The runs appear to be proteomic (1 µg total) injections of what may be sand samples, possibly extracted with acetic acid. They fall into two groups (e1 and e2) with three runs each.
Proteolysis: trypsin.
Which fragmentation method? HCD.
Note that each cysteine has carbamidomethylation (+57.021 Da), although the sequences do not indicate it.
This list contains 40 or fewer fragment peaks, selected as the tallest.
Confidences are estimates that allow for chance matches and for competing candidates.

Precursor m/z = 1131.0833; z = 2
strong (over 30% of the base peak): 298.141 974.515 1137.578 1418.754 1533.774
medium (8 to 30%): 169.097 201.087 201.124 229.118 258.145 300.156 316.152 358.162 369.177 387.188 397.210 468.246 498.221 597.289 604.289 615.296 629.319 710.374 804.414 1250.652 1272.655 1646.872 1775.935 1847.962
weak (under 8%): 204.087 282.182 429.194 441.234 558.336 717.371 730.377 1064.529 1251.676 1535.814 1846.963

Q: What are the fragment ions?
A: 604.29 is y5 | 717.37 is y6 +L | 804.41 is y7 +S | 974.52 is y9 +GL | 1137.58 is y10 +Y | 1250.65 is y11 +I | 1418.75 is y13 +PA | 1533.77 is y14 +D | 1646.87 is y15 +L | 1775.94 is y16 +E | 1846.96 is y17 +A | 229.12 is b2 +VE | 316.15 is b3 +S | 615.30 is b6 +VAE | 298.14 is b3-H2O | 397.21 is b4-H2O | 468.25 is b5-H2O | 597.29 is b6-H2O | 710.37 is b7-H2O | 201.12 is a2 | 169.10 is internal-PA | 201.09 is internal-AE | 258.15 is internal-SVA | 282.18 is internal-PAI | 300.16 is internal-VAE | 358.16 is internal-ELD | 387.19 is internal-ESVA | 429.19 is internal-AELD | 1847.96 is y17 13C

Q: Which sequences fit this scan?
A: VESVAELDPAIYGLSLDENVK (confidence 0.99)